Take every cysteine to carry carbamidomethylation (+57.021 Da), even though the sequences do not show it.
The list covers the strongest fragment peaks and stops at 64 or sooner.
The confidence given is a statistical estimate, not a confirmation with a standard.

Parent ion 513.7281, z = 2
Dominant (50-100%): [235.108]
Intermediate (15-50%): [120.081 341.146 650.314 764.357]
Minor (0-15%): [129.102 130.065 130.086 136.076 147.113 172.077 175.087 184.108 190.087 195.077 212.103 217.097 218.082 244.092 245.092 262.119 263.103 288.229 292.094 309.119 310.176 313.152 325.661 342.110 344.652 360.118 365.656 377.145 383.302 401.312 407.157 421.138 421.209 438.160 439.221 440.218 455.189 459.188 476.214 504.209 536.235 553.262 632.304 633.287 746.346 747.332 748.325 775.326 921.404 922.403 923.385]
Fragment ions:
147.113 → y1 +K
310.176 → y2 +Y
439.221 → y3 +E
553.262 → y4 +N
650.314 → y5 +P
325.661 → y5^2+
764.357 → y6 +N
263.103 → b2 +DF
377.145 → b3 +N
129.102 → y1-18
130.086 → y1-17
421.209 → y3-18
536.235 → y4-17
632.304 → y5-18
633.287 → y5-17
746.346 → y6-18
747.332 → y6-17
245.092 → b2-18
360.118 → b3-17
235.108 → a2
184.108 → int. NP-28
212.103 → int. NP
244.092 → int. NE
262.119 → int. FN
341.146 → int. PNE
407.157 → int. NEY
455.189 → int. NPNE
504.209 → int. PNEY
120.081 → Imm-F
136.076 → Imm-Y
Suggested sequence: DFNPNEYK (99%)
PTMs: none
Molecular formula: C46H63N11O16
Theoretical neutral mass: 1025.4454 Da
Backbone bonds with an ion: 6 of 7
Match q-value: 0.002
Protein match: Serine-repeat antigen protein 6 (SERA6, Q9TY96)
Protein positions: 372-379

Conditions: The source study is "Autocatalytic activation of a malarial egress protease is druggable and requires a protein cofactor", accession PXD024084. organism=Plasmodium falciparum 3D7. The sample: material: schizonts (in human erythrocytes); extract: anti-HA immunoprecipitate, SDS-PAGE gel band; fraction: gel band E. The digestion used trypsin. Peptides were fragmented with HCD and the spectra were recorded on Orbitrap Fusion Lumos.